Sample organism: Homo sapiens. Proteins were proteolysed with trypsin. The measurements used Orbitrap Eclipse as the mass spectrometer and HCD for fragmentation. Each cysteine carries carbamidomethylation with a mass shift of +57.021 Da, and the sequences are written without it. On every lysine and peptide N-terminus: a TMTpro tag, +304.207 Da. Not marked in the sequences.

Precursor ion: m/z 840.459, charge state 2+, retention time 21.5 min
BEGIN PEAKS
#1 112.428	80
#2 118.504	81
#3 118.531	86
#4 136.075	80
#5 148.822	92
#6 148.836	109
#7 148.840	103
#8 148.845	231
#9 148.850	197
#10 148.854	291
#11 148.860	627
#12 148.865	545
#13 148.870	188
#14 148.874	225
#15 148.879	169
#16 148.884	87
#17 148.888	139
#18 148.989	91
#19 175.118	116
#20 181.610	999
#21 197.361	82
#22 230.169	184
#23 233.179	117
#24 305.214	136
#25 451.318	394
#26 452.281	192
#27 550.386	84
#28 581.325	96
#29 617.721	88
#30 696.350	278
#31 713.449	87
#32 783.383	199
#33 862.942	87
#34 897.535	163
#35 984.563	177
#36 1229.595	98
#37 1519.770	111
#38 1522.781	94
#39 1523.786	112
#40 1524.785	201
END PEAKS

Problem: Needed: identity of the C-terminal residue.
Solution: Residue: lysine (K).

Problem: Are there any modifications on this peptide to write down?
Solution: No reportable modification.

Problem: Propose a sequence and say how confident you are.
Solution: {"FEDSPSYVK": 0.99}

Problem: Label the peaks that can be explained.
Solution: 136.075 imm Y | 305.214 cleaved tag | 451.318 y1 | 452.281 b1 | 550.386 y2 | 581.325 b2 | 696.350 b3 | 713.449 y3 | 783.383 b4 | 897.535 y5 | 984.563 y6 | 1229.595 b8

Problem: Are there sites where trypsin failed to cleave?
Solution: Zero.